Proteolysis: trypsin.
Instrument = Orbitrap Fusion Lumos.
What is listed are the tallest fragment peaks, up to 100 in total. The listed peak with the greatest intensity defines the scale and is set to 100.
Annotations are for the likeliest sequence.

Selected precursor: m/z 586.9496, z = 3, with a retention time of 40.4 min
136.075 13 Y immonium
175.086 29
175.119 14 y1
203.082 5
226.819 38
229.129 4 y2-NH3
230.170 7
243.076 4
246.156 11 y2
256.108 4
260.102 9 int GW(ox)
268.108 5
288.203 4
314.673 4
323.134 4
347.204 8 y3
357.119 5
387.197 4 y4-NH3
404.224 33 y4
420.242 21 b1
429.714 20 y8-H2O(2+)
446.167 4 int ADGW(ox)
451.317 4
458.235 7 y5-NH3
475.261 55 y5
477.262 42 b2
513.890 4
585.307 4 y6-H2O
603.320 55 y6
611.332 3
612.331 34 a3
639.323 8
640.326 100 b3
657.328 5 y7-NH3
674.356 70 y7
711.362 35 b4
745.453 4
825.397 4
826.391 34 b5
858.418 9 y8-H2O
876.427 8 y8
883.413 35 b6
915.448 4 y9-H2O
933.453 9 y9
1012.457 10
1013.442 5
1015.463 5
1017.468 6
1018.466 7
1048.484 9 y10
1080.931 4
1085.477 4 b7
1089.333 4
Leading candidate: (tmtpro)-DGYADGW(ox)AQAGTAR 90%
Modifications: a TMTpro tag on the N-terminus and oxidation on W7; Molecular formula: C69[13C]7H112N20[15N]2O26; Calculated monoisotopic mass: 1757.8294 Da; Precursor error: -1.4 ppm; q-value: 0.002; Order taken from the database: none